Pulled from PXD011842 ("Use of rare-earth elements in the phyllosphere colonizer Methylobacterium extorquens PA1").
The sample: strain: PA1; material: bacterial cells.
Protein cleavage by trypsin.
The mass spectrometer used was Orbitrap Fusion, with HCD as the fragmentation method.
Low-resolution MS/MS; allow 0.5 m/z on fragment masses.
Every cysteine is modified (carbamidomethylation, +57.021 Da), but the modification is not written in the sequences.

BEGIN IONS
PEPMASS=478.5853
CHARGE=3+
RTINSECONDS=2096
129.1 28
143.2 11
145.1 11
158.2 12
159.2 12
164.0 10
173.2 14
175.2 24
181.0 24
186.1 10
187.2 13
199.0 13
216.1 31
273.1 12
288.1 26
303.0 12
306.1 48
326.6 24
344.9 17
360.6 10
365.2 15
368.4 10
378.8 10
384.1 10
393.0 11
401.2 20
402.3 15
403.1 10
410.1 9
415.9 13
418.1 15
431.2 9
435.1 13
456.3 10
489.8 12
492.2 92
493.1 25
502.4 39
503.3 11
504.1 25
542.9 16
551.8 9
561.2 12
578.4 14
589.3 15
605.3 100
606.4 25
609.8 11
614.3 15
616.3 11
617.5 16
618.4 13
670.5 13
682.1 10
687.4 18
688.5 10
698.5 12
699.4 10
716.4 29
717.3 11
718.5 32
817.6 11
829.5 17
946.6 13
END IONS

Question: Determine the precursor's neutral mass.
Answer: Subtract 1.00728 from the m/z and multiply the result by 3: 1432.734 Da.

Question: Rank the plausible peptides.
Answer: SQSGKEVILGEMR [near certain]

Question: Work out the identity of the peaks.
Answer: 175.2 (y_1), 306.1 (y_2), 492.2 (y_4), 605.3 (y_5), 718.5 (y_6), 817.6 (y_7), 946.6 (y_8), 609.8 (y_11++), 216.1 (b_2), 716.4 (b_7), 829.5 (b_8), 288.1 (y_2-H2O), 493.1 (y_4 isotope), 606.4 (y_5 isotope), 717.3 (b_7 isotope)

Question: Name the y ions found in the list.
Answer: y1, y2, y4, y5, y6, y7, y8 and y11.

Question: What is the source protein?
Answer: Crp/Fnr family transcriptional regulator (BK022_19890, A0A1S1P0Y5), residues 61 to 73.